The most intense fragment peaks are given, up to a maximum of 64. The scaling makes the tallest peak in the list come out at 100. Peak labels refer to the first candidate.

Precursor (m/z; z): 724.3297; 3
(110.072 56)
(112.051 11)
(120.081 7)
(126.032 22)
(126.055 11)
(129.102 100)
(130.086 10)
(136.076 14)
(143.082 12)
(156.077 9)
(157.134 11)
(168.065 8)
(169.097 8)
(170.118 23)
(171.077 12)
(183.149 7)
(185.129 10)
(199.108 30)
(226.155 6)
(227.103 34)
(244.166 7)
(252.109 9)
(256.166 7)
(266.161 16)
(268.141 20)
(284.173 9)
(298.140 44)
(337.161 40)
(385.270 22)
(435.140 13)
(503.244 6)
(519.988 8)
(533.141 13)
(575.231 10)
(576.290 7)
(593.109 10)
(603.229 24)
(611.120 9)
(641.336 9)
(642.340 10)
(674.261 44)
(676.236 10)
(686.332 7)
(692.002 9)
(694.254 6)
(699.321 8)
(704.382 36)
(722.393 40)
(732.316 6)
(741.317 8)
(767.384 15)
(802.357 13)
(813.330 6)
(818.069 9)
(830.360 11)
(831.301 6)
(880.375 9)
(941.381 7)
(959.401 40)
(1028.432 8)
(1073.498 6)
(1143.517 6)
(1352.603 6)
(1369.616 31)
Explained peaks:
284.173: y(2)
699.321: y(5)
830.360: y(6)
959.401: y(7)
1143.517: y(9)
1369.616: y(11)
268.141: b(2)
435.140: b(3)
603.229: b(5)
674.261: b(6)
802.357: b(7)
129.102: y(1)-18
130.086: y(1)-17
266.161: y(2)-18
813.330: y(6)-17
941.381: y(7)-18
1352.603: y(11)-17
337.161: b(3)-98
576.290: b(6)-98
704.382: b(7)-98
575.231: a(5)
298.140: internal PEA
110.072: immonium H
Matches:
#1 (pyro)-QRS(ph)PAAKPEAIEMDWNHK (secure)
Precursor mass error: +0.3 ppm
Matched intensity: 53%
Bonds covered: 10 of 17
From protein: E3 ubiquitin-protein ligase Hakai (A0A913XTZ7)
Position in protein: 66-83
Observed mass: 2169.967 Da

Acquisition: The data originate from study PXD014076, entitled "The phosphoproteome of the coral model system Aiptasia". Taxonomy: Exaiptasia diaphana. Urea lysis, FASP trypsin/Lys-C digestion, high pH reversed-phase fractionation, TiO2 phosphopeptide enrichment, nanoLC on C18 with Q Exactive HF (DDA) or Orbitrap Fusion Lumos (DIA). Sample conditions: material: whole anemones; extract: TiO2 phosphopeptide enrichment after high pH fractionation. The enzyme used for digestion was trypsin. The software merged each recognised isotope cluster into one peak at charge 1.